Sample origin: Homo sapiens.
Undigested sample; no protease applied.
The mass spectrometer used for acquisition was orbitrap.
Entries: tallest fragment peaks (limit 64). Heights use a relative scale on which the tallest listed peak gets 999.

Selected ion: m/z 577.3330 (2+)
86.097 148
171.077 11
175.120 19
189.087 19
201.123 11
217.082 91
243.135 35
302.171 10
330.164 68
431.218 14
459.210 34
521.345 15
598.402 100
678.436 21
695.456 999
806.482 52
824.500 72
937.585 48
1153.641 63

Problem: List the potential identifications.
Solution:
1) TDLEPPVVKR | 99%

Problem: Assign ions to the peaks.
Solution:
- imm(L/I), 86.097
- y1, 175.120
- a2, 189.087
- b2, 217.082
- int(LE), 243.135
- a3, 302.171
- b3, 330.164
- b4, 459.210
- int(PPVVK), 521.345
- y5, 598.402
- y6-NH3, 678.436
- y6, 695.456
- y7-H2O, 806.482
- y7, 824.500
- y8, 937.585

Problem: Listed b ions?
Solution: b2, b3 and b4.

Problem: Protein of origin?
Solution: Protein phosphatase 1 regulatory subunit 12A (PPP1R12A, O14974), residues 22 to 31.

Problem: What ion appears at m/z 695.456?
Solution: The signal at m/z 695.456 corresponds to y6, namely the last 6 residues (PPVVKR), charge 1+.

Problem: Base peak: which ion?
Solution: The ion y6 accounts for m/z 695.456: the last 6 residues (PPVVKR), charge 1+.